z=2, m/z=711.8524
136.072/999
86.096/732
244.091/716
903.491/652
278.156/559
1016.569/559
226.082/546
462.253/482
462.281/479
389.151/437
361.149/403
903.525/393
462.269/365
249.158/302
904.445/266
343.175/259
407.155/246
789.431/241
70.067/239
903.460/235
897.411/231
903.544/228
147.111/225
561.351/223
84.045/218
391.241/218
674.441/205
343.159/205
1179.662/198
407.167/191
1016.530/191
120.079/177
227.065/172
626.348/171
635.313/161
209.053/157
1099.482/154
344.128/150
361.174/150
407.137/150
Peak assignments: 84.045: immonium E-18 | 86.096: immonium L/I | 147.111: y1 | 226.082: b2-18 | 227.065: b2-17 | 244.091: b2 | 278.156: y2 | 343.159: internal LND | 389.151: b3-18 | 391.241: y3 | 407.155: b3 | 462.269: y4 | 561.351: y5 | 674.441: y6 | 789.431: y7 | 903.491: y8 | 1016.569: y9 | 1179.662: y10
Rank 1: ENYLNDLVALMK
Confidence in the match: high, 99%
Molecular formula: C63H103N15O20S; Error: -22.6 ppm; Cleavages seen: 10 of 11; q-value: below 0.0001; Measured neutral mass: 1421.690 Da

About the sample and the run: The digesting enzyme was trypsin. These spectra were measured on TripleTOF 5600.